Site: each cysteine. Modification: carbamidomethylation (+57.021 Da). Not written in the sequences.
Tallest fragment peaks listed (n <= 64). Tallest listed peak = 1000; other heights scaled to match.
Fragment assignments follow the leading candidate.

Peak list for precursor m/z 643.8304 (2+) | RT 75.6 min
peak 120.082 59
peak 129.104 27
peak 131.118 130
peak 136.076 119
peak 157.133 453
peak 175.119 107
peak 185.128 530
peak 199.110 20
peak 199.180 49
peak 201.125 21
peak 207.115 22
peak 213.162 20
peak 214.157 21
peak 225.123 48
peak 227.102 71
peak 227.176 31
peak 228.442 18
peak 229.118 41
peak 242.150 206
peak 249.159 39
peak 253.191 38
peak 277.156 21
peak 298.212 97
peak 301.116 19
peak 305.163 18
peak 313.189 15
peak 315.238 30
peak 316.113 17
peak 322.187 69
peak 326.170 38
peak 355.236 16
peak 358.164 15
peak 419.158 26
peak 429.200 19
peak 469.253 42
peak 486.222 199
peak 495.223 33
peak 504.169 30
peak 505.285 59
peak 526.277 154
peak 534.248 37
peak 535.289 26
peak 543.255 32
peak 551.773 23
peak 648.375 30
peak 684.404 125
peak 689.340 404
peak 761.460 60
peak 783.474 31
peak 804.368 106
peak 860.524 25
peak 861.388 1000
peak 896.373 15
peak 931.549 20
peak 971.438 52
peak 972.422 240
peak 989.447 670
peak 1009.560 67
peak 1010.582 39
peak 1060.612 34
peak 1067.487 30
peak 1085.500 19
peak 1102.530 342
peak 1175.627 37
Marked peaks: imm. F at 120.08, imm. Y at 136.08, a2 at 157.13, y1 at 175.12, b2 at 185.13, internal LL-CO at 199.18, internal LL at 227.18, internal LQ at 242.15, b3 at 298.21, internal QGD at 301.12, y2-NH3 at 305.16, y2 at 322.19, internal LLQ at 355.24, y3 at 469.25, y8-H2O++ at 486.22, y8++ at 495.22, y4 at 526.28, y9-NH3++ at 543.26, y9++ at 551.77, y5 at 689.34, y6 at 804.37, y7 at 861.39, y8-H2O at 971.44, y8-NH3 at 972.42, y8 at 989.45, y9-NH3 at 1085.50, y9 at 1102.53
Call: ALLQGDYGFFR
Probability: 0.99
Formula: C61H87N15O16; Calculated mass: 1285.6455 Da; Error: +0.6 ppm; Bond coverage: 9 of 10; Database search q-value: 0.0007; Protein: Solute carrier family 12 member 9 (Slc12a9, Q66HR0); Position in protein: 327-337; Observed mass: 1285.646 Da

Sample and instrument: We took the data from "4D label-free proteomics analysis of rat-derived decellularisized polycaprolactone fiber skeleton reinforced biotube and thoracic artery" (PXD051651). The sample was taken from Rattus norvegicus. Decellularized scaffolds trypsin-digested; peptides separated on EASY-nLC 1000 nano-UHPLC, NSI ionization, analysed label-free (4D) on Orbitrap Exploris 480. Conditions of this sample: material: decellularized polycaprolactone fiber reinforced biotube. The enzyme used for digestion was trypsin. Ions fragmented via HCD.